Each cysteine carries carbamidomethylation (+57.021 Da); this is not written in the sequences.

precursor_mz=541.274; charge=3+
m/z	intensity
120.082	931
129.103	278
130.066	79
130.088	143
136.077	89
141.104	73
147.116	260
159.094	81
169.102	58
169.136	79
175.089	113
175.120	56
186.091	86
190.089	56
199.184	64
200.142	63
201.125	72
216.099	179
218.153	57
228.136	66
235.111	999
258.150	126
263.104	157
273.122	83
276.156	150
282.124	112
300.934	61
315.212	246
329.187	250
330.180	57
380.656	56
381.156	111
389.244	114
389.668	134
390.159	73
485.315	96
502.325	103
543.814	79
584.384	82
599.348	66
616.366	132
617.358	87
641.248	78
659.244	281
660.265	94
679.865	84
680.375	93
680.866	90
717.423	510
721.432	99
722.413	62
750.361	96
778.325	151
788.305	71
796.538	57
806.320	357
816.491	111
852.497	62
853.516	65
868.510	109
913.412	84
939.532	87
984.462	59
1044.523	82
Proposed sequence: GSHFDDFVTNLIEK - 99%
Mods: none; Theoretical neutral mass: 1620.7784 Da; Explained intensity: 48%; Bond coverage: 9 of 13; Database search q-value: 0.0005; From protein: Sterol O-acyltransferase 1 (SOAT1, P35610); Species: Homo sapiens; Observed mass: 1620.800 Da; Specificity: one end was not made by the enzyme; Order not shown by the fragments: G1-H3, F4-D6
Identified fragments:
y1	147.116
y2	276.156
y3	389.244
y4	502.325
y5	616.366
y6	717.423
y7	816.491
b3	282.124
b6	659.244
b7	806.320
y1-18	129.103
y1-17	130.088
y2-18	258.150
y2-17(2+)	130.066
y5-17	599.348
b6-18	641.248
b7-18	788.305
a7	778.325
TNL internal	329.187
immonium F	120.082

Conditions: Source species: Homo sapiens. Recorded for this sample: strain: HK-2; material: cells. The digesting enzyme was trypsin. For these measurements the instrument was Q Exactive and fragmentation was done by HCD.